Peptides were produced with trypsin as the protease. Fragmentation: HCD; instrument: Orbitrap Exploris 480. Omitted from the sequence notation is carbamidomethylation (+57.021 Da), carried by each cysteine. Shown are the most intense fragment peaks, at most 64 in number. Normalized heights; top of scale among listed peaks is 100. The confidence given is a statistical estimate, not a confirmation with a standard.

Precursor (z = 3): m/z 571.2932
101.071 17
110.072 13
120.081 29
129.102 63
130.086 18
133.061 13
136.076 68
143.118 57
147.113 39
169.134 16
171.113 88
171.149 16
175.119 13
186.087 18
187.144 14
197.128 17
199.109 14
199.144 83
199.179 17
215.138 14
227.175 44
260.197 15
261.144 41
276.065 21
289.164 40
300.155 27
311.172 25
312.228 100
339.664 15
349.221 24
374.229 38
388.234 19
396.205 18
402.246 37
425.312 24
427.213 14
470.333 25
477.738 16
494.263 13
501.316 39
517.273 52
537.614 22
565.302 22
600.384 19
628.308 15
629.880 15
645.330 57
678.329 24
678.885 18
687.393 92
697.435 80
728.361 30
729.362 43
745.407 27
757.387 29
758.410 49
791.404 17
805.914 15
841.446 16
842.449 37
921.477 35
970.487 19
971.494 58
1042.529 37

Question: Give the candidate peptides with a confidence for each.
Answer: TPNIDHLYLQDIGGR [0.90]

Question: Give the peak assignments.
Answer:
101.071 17 imm Q
110.072 13 imm H
120.081 29 ?
129.102 63 ?
130.086 18 ?
133.061 13 ?
136.076 68 imm Y
143.118 57 ?
147.113 39 ?
169.134 16 ?
171.113 88 a2
171.149 16 ?
175.119 13 y1
186.087 18 ?
187.144 14 ?
197.128 17 ?
199.109 14 b2
199.144 83 ?
199.179 17 ?
215.138 14 ?
227.175 44 ?
260.197 15 ?
261.144 41 ?
276.065 21 ?
289.164 40 y3
300.155 27 ?
311.172 25 ?
312.228 100 ?
339.664 15 b6^2
349.221 24 ?
374.229 38 ?
388.234 19 ?
396.205 18 b7^2
402.246 37 y4
425.312 24 ?
427.213 14 ?
470.333 25 ?
477.738 16 b8^2
494.263 13 ?
501.316 39 ?
517.273 52 y5
537.614 22 y14^3
565.302 22 ?
600.384 19 ?
628.308 15 y6-17
629.880 15 ?
645.330 57 y6
678.329 24 ?
678.885 18 ?
687.393 92 ?
697.435 80 ?
728.361 30 ?
729.362 43 ?
745.407 27 ?
757.387 29 y13^2
758.410 49 y7
791.404 17 b7
805.914 15 y14^2
841.446 16 ?
842.449 37 ?
921.477 35 y8
970.487 19 ?
971.494 58 ?
1042.529 37 ?
Likely interfering peptide: VAELYAAFEK (2+), giving y1 147.11, b3 300.16, y4 494.26, y5 565.30, y6 728.36, y7 841.45, y8 970.49